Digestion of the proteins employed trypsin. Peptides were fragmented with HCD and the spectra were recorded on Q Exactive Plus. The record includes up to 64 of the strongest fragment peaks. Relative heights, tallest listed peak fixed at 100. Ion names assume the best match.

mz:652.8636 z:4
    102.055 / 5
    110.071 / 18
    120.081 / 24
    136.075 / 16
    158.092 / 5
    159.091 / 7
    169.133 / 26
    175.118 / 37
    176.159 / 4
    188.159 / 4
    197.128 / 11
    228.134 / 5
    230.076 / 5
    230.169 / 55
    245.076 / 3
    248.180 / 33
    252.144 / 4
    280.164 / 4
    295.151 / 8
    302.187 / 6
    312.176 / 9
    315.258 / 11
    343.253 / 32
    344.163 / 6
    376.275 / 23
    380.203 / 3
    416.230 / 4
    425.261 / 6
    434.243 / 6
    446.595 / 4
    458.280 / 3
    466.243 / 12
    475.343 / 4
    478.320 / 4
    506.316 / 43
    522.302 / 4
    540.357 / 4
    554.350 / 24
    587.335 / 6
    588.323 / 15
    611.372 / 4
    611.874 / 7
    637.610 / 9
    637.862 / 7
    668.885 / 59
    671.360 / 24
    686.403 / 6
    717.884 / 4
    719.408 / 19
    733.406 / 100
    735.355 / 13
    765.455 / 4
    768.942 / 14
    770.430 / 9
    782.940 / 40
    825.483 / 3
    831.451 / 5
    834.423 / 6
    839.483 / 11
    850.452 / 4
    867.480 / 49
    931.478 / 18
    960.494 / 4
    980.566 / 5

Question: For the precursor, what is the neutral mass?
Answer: 2607.425 Da, i.e. (m/z − 1.00728) × 4.

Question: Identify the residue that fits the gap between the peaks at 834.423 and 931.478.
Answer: Gap: 97.055 | Match: proline (P) | Residue mass: 97.053

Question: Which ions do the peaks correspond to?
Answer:
mz,ion
175.118,y1 +R
312.176,y2 +H
425.261,y3 +I
588.323,y4 +Y
735.355,y5 +M[Oxidation]
834.423,y6 +V
931.478,y7 +P
466.243,y7^2+
343.253,b1 +[TMT6plex]-L
506.316,b2 +Y
554.350,b5^2+ +PFK[TMT6plex]
611.372,b6^2+ +N
668.885,b7^2+ +D
733.406,b8^2+ +E
782.940,b9^2+ +V
839.483,b10^2+ +L
158.092,y1-NH3
295.151,y2-NH3
671.360,y5-CH4SO
770.430,y6-CH4SO
867.480,y7-CH4SO
434.243,y7-CH4SO^2+
980.566,y8-CH4SO
315.258,a1
478.320,a2
169.133,internal-PV-CO
197.128,internal-PV
230.076,internal-ND
245.076,internal-DE
344.163,internal-PVM[Oxidation]
587.335,internal-K[TMT6plex]ND
831.451,internal-PFK[TMT6plex]ND
960.494,internal-PFK[TMT6plex]NDE
102.055,immonium E
110.071,immonium H
120.081,immonium F
136.075,immonium Y
230.169,tag ion

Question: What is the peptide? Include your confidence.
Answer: [TMT6plex]-LYPFK[TMT6plex]NDEVLPVM[Oxidation]YIHR
Probability: 99%

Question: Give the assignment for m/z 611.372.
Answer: The peak at m/z 611.372 belongs to b6^2+, i.e. the first 6 residues (LYPFKN), charge 2+.

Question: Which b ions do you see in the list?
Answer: b1, b2, b5, b6, b7, b8, b9 and b10.

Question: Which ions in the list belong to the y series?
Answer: y1, y2, y3, y4, y5, y6 and y7.